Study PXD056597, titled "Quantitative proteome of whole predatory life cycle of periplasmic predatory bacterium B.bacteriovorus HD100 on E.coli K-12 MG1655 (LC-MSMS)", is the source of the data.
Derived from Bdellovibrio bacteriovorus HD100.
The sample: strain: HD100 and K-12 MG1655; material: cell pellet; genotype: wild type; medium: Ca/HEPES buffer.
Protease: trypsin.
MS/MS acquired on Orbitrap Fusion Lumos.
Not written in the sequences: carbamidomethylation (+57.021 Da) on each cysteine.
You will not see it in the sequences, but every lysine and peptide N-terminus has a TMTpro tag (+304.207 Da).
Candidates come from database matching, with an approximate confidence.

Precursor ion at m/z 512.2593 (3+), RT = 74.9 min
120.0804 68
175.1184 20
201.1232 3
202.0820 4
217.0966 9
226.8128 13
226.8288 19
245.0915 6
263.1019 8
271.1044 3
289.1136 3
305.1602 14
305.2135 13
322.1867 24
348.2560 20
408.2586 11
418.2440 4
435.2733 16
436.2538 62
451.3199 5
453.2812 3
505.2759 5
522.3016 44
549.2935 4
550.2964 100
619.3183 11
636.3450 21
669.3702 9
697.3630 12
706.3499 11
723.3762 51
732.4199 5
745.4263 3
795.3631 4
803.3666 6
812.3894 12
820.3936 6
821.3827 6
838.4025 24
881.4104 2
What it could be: {"MNFDSNSLFR": 0.99}
Theoretical neutral mass: 1533.7571 Da
Precursor error: -0.6 ppm
Share of listed intensity explained: 86%
Cleavages seen: 9 of 9
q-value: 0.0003
Neutral mass: 1533.756 Da
Order not fixed by the main ion series: none
Peaks accounted for: 120.08 (Imm-F), 175.12 (y(1)+), 201.12 (int. SL), 202.08 (int. SN), 263.10 (int. FD), 271.10 (int. SNS-H2O), 289.11 (int. SNS), 305.16 (y(2)-NH3+), 305.21 (whole tag), 322.19 (y(2)+), 408.26 (a(1)+), 418.24 (y(3)-NH3+), 435.27 (y(3)+), 436.25 (b(1)+), 505.28 (y(4)-NH3+), 522.30 (y(4)+), 550.30 (b(2)+), 619.32 (y(5)-NH3+), 636.35 (y(5)+), 669.37 (a(3)+), 697.36 (b(3)+), 706.35 (y(6)-NH3+), 723.38 (y(6)+), 795.36 (b(4)-NH3+), 812.39 (b(4)+), 820.39 (y(7)-H2O+), 821.38 (y(7)-NH3+), 838.40 (y(7)+), 881.41 (b(5)-H2O+)